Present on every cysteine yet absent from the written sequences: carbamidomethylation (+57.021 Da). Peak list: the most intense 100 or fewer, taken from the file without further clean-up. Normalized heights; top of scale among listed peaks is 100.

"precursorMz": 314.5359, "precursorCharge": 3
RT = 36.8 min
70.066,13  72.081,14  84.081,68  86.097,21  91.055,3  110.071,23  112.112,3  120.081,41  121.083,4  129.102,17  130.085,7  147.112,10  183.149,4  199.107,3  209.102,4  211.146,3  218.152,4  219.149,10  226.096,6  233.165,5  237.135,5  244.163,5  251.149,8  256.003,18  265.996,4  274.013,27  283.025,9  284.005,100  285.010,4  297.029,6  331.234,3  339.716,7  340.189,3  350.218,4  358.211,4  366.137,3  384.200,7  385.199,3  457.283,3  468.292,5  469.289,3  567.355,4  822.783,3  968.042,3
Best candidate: KVFVHLAK (very strong, 99%)
PTMs: none | Molecular formula: C46H76N12O9 | Mass error: +0.1 ppm | Explained intensity: 49% | Bonds covered: 5 of 7 | Protein match: Aspartyl/glutamyl-tRNA(Asn/Gln) amidotransferase subunit B (gatB, Q04M42) | Position in protein: 390-397 | Residues the ladder does not order: K1-F3
Fragment ions:
72.081: Imm-V
84.081: Imm-K-NH3
86.097: Imm-L/I
110.071: Imm-H
120.081: Imm-F
121.083: Imm-F 13C
129.102: y1-H2O
130.085: y1-NH3
147.112: y1
211.146: b2-NH3
218.152: y2
331.234: y3
350.218: internal VHL
358.211: b3-NH3
384.200: internal FVH
385.199: internal FVH 13C
457.283: b4-NH3
468.292: y4
567.355: y5

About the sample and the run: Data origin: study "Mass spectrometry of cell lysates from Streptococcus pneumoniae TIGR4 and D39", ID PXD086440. Species in the dataset: Streptococcus pneumoniae TIGR4 and Streptococcus pneumoniae D39. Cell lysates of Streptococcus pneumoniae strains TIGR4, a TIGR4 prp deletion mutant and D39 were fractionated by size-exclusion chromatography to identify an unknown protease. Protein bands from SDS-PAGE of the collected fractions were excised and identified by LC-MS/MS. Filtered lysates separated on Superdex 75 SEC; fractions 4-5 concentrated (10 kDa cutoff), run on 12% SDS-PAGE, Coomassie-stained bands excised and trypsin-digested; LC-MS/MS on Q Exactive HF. Sample conditions: strain: D39; genotype: wild type; material: cell lysate; extract: size-exclusion fractions 4-5, >10 kDa, SDS-PAGE band. Protein digestion was performed with trypsin. The mass spectrometer was Q Exactive HF.